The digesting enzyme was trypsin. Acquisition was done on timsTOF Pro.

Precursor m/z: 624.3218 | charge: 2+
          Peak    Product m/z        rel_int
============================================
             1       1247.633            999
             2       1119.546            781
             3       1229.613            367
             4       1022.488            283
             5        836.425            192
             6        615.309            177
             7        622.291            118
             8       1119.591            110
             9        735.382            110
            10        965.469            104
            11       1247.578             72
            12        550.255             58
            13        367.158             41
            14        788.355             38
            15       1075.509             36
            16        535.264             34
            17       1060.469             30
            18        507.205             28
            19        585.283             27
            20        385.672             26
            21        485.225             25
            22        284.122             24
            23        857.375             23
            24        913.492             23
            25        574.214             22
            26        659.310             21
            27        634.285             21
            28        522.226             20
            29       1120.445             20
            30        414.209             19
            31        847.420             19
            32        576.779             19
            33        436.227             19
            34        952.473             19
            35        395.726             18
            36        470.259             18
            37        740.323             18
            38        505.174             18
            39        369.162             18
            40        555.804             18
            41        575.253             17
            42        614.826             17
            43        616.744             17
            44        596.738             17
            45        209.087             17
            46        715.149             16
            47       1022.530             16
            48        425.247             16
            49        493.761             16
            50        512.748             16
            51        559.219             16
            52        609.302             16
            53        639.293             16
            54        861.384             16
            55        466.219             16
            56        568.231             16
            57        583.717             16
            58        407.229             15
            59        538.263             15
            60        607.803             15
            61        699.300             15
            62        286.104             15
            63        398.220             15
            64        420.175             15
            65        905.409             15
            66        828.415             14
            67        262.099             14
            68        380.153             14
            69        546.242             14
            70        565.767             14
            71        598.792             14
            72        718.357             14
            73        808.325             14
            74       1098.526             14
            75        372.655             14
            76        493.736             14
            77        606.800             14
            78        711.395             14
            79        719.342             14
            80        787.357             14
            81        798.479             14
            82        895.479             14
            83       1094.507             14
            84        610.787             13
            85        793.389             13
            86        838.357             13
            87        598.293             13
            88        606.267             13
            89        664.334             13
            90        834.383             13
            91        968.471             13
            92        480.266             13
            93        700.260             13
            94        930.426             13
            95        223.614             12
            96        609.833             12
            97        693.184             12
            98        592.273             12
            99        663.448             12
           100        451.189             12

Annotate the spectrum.
284.12  int PGE
535.26  y4
585.28  int PGETLS
615.31  p-18^2
622.29  y5
718.36  y6-17
735.38  y6
836.43  y7
895.48  b9-18
913.49  b9
965.47  y8
1022.49  y9
1119.55  y10
1247.63  p

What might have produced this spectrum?
KPGETLSLSC[+57.0215]R (firm)

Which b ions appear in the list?
b9.

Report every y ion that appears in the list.
y4, y5, y6, y7, y8, y9 and y10.

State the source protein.
Ig-like domain-containing protein (A0A8C1QP50, Cyprinus carpio), residues 26 to 36 (other genes whose proteins hold it: 6).

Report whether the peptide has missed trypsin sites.
No.